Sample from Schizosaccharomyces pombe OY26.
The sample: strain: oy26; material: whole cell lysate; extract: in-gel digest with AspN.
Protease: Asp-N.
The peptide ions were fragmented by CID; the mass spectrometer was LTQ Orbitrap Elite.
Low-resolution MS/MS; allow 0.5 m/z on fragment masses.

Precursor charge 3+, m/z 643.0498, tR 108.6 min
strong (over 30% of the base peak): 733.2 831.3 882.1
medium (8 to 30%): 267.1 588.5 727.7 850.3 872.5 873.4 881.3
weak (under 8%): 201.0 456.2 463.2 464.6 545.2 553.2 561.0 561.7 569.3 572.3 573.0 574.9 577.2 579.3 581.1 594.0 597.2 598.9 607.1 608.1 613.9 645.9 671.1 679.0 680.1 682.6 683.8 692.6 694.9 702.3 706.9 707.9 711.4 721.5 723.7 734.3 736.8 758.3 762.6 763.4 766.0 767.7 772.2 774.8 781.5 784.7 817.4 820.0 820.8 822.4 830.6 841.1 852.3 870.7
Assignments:
y2+ +TF	267.1
y4+ +PV	463.2
y15++	850.3
b4+	456.2
b5+ +I	569.3
b13++	733.2
b15++ +PV	831.3
b16++ +T	881.3
y13-H2O++	727.7
b16-H2O++	872.5
b16-NH3++	873.4
Call: DLNLIVLAKQRSLPVTF (confident, 99%)
Modified residues: none; Error: -1.4 ppm; Explained intensity: 43%; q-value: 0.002; From protein: Multifunctional protein ura1 (ura1, Q09794); Location: 1691-1707; Organism: Schizosaccharomyces pombe; Observed mass: 1926.128 Da; Stretches of unproven order: D1-L2, N3-L4, V6-L13, P14-V15